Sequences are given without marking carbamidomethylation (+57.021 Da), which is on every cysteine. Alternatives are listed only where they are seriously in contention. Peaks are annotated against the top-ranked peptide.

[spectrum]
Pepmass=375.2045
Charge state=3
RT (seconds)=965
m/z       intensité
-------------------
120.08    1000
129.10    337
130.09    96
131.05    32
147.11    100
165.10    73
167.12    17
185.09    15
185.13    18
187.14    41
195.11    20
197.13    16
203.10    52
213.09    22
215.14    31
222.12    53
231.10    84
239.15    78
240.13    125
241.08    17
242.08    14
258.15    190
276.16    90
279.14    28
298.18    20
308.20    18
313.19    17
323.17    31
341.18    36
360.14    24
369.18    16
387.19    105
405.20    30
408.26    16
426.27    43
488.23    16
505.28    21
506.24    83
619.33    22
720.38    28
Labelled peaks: Imm-F at 120.08 | y1-H2O at 129.10 | y1-NH3 at 130.09 | y1 at 147.11 | internal TL-CO at 187.14 | internal TL-H2O at 197.13 | y3++ at 203.10 | internal TE-H2O at 213.09 | internal TL at 215.14 | internal TE at 231.10 | y2-H2O at 258.15 | y2 at 276.16 | internal TEE at 360.14 | y3-H2O at 387.19 | y3 at 405.20 | y4-H2O at 488.23 | b4 at 505.28 | y4 at 506.24 | y5 at 619.33 | y6 at 720.38
Best match: FQKTLTEEK 99%
Elemental formula: C50H82N12O17
Theoretical neutral mass: 1122.5921 Da
Precursor error: -0.4 ppm
Share of listed intensity explained: 78%
Bonds covered: 6 of 8
Neutral mass: 1122.592 Da

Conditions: The data were collected using HCD fragmentation. The sample consists of synthetic peptides.